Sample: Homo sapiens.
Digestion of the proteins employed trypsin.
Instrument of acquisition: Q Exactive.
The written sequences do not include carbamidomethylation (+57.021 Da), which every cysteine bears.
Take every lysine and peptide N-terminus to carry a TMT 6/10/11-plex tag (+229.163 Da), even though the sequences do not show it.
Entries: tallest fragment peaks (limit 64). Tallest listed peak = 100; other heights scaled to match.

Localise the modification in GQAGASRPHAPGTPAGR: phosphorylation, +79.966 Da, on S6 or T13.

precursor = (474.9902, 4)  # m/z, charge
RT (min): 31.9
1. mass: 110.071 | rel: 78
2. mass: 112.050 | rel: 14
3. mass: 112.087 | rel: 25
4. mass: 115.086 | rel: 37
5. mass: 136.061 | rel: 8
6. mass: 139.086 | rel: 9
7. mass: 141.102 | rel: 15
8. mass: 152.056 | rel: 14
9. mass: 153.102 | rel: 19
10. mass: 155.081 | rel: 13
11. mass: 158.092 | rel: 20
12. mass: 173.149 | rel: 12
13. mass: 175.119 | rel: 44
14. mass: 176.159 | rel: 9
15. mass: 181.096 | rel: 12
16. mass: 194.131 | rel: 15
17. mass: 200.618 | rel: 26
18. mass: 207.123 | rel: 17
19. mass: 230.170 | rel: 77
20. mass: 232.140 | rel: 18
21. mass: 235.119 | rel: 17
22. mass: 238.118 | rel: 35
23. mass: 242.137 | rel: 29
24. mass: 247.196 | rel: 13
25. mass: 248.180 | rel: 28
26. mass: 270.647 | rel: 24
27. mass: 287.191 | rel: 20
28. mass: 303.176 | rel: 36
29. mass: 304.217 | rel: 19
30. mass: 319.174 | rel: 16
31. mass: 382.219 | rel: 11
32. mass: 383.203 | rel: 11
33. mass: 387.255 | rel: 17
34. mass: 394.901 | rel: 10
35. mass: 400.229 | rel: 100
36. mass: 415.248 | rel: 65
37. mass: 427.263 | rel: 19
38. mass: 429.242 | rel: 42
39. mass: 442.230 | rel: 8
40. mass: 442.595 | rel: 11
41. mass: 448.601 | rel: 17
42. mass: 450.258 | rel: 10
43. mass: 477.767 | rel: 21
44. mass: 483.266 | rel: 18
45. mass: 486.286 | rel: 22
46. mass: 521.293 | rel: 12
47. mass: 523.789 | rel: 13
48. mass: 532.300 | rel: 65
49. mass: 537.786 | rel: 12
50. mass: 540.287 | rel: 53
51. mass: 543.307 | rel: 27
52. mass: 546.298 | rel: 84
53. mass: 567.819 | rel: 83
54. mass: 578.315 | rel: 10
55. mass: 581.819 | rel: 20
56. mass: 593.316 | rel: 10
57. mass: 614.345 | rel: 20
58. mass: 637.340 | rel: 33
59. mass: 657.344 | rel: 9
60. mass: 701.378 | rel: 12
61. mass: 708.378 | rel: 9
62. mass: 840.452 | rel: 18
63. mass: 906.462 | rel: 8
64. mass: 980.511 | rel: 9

T13, not S6, is consistent with b7²⁺ at 429.242, b8²⁺ at 477.767 and b9²⁺ at 546.298. Answer: T13 (GQAGASRPHAPGT[+79.9663]PAGR).

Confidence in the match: 99%
Peak annotations: 175.12: y1, 232.14: y2, 303.18: y3, 400.23: y4, 200.62: y4²⁺, 287.19: b1, 415.25: b2, 486.29: b3, 543.31: b4, 614.35: b5, 701.38: b6, 429.24: b7²⁺, 477.77: b8²⁺, 546.30: b9²⁺, 581.82: b10²⁺, 158.09: y1-NH3, 382.22: y4-H2O, 383.20: y4-NH3, 483.27: y5-H3PO4, 242.14: y5-H3PO4²⁺, 540.29: y6-H3PO4, 270.65: y6-H3PO4²⁺, 637.34: y7-H3PO4, 319.17: y7-H3PO4²⁺, 708.38: y8-H3PO4, 593.32: y12-H3PO4²⁺, 657.34: y14-H3PO4²⁺, 840.45: b7-NH3, 537.79: b9-NH3²⁺, 387.26: a2, 155.08: int. PG, 207.12: int. PH-CO, 235.12: int. PH, 110.07: imm H, 112.09: imm R-NH3, 230.17: intact tag